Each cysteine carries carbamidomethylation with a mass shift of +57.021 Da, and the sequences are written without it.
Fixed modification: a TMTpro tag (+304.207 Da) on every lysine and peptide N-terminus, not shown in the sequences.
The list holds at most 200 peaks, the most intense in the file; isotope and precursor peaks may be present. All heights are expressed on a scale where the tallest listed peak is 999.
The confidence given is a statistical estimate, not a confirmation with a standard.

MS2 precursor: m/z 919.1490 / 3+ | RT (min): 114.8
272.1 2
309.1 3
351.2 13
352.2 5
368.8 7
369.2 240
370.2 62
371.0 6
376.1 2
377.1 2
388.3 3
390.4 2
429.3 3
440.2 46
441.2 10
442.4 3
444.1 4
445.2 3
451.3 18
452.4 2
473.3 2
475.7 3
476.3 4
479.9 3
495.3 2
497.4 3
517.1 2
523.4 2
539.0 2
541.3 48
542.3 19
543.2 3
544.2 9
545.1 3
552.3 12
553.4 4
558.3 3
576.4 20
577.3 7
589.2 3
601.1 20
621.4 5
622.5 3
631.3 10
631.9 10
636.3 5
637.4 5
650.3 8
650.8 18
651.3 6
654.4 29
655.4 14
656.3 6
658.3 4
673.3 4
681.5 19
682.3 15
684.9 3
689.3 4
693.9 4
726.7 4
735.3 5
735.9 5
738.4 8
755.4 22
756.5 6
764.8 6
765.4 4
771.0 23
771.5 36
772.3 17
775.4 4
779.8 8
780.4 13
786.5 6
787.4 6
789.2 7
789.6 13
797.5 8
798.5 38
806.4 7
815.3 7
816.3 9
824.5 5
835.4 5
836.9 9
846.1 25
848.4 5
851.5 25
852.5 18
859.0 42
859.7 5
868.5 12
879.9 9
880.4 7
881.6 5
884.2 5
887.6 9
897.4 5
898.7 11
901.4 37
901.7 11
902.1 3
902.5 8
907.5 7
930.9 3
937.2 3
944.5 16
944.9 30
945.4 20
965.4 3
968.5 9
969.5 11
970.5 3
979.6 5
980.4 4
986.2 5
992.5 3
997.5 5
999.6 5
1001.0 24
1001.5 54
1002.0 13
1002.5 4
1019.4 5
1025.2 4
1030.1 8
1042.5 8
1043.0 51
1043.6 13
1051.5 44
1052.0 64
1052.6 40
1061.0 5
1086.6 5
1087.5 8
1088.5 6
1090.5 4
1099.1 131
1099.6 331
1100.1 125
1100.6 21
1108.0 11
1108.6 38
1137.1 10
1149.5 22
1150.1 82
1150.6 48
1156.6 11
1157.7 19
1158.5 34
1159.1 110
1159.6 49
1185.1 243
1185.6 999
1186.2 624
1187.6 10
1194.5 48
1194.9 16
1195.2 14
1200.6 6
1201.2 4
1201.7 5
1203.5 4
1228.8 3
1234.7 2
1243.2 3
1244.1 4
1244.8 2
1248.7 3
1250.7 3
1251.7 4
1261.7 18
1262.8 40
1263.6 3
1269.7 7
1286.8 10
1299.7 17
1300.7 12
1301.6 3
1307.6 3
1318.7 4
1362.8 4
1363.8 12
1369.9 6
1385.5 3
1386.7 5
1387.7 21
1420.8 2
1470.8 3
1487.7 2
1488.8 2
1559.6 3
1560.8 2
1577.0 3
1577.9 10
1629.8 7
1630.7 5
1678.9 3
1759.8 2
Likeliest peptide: FCGFAAEIVSTAAEELTLTAPPR (90%)
PTMs: only the fixed ones
Calculated mass: 2754.4223 Da
Precursor mass error: +1.0 ppm
Matched intensity: 23%
Bond coverage: 5 of 22
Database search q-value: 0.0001
Organism: Streptomyces formicae
Measured neutral mass: 2754.425 Da
Marked peaks:
y3	369.2
y3 M+1	370.2
y4	440.2
y4 M+1	441.2
y5	541.3
y5 M+1	542.3
y6	654.4
y6 M+1	655.4
y7	755.4
y7 M+1	756.5
b12-H2O(2+)	771.0
b4-H2O	798.5
y8-NH3	851.5
b16(2+)	1001.0
b17(2+)	1051.5
b18-H2O(2+)	1099.1
b19-H2O(2+)	1149.5
b19(2+)	1159.1
b20-H2O(2+)	1185.1

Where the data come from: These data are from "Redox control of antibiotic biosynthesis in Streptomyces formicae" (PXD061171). Sample: Streptomyces formicae. Recorded for this sample: material: whole-cell biomass; medium: SFM agar; time: 5 days growth. Protease for the digest: trypsin. Tandem mass spectra were obtained on Orbitrap Eclipse by means of CID fragmentation. Expect fragment mass errors of up to 0.5 m/z.